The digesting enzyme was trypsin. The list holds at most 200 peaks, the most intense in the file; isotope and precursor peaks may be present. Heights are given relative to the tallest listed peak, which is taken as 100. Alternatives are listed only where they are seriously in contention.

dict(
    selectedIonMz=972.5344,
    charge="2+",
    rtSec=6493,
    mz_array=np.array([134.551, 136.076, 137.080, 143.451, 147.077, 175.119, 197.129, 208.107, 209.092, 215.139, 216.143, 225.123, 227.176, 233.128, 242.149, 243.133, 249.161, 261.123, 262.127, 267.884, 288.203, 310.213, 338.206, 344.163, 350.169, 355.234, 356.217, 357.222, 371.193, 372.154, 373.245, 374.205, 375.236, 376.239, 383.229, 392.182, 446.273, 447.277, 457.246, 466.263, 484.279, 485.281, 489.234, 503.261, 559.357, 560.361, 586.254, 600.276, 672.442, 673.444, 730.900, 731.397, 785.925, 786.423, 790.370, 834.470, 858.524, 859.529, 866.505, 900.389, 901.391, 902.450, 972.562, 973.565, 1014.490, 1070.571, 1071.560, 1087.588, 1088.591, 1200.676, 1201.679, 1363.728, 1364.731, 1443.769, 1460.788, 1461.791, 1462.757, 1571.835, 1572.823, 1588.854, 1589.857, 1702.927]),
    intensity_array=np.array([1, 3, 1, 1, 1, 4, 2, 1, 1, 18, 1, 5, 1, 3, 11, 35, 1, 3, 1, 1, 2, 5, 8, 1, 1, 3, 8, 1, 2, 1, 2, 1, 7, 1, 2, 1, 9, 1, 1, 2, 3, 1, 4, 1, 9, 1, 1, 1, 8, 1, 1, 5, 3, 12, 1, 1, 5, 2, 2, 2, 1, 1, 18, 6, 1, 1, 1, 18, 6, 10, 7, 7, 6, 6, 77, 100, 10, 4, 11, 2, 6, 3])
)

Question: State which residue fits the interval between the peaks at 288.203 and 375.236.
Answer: For a gap of 87.033, the match is serine (S), with residue mass 87.032.

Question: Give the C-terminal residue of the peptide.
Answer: Arginine [R].

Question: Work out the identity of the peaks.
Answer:
- y1 +R, 175.12
- y2 +L, 288.20
- y3 +S, 375.24
- y4 +A, 446.27
- y5 +L, 559.36
- y6 +L, 672.44
- y7 +W, 858.52
- y9 +DN, 1087.59
- y10 +L, 1200.68
- y11 +Y, 1363.73
- y12 +P, 1460.79
- y12++, 730.90
- y13 +Q, 1588.85
- b2 +EL, 243.13
- b3 +I, 356.22
- b4 +Q, 484.28
- y9-NH3, 1070.57
- y12-NH3, 1443.77
- y13-NH3, 1571.84
- y13-H2O++, 785.93
- y13-NH3++, 786.42
- b2-H2O, 225.12
- b3-H2O, 338.21
- b4-H2O, 466.26
- a2, 215.14
- internal LI, 227.18
- internal PY-CO, 233.13
- internal IQ, 242.15
- internal PY, 261.12
- internal LIQ, 355.23
- internal YLD, 392.18
- internal PYLD, 489.23
- imm. Y, 136.08
- imm. Y 13C, 137.08
- a2 13C, 216.14
- internal PY 13C, 262.13
- b3 13C, 357.22
- y3 13C, 376.24
- y4 13C, 447.28
- b4 13C, 485.28
- y5 13C, 560.36
- y6 13C, 673.44
- y7 13C, 859.53
- y9 13C, 1088.59
- y10 13C, 1201.68
- y11 13C, 1364.73
- y12 13C, 1461.79

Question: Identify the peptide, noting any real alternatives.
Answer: ELIQPYLDNWLLASLR
Estimated probability: 99%